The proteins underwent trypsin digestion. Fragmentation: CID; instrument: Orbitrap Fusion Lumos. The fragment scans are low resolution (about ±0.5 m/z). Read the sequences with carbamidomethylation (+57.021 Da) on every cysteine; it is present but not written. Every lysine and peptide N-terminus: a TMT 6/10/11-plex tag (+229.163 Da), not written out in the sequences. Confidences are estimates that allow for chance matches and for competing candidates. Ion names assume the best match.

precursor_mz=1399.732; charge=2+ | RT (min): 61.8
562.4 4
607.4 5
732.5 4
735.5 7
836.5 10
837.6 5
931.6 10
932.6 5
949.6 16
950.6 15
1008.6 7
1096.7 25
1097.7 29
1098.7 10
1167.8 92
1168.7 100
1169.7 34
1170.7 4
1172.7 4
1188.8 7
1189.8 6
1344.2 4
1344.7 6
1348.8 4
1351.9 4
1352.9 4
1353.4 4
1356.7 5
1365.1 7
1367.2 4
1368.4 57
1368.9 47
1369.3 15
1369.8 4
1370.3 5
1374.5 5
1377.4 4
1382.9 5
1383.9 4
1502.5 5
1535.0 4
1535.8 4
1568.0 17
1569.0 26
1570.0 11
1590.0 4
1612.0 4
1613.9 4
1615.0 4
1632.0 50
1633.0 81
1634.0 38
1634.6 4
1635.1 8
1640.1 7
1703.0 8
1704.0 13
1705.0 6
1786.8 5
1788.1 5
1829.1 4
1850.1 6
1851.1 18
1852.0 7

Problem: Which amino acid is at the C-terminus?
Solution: K, lysine.

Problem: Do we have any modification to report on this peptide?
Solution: Affirmative: oxidation on M15.

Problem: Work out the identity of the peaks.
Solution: 562.4 is y2 | 732.5 is y4 | 1008.6 is y6 | 1535.0 is y11 | 1632.0 is y12 | 1703.0 is y13 | 1850.1 is y14 | 607.4 is b3 | 735.5 is b4 | 836.5 is b5 | 949.6 is b6 | 1096.7 is b7 | 1167.8 is b8 | 1613.9 is y12-H2O | 931.6 is b6-H2O | 837.6 is b5+i | 1535.8 is y11+i | 1615.0 is y12-H2O+i

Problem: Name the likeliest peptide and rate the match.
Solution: FMVQTIFAPPNISDM[Oxidation]EAVWK
Assignment confidence: 99%
Other candidates: none found

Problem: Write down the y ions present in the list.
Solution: y2, y4, y6, y11, y12, y13 and y14.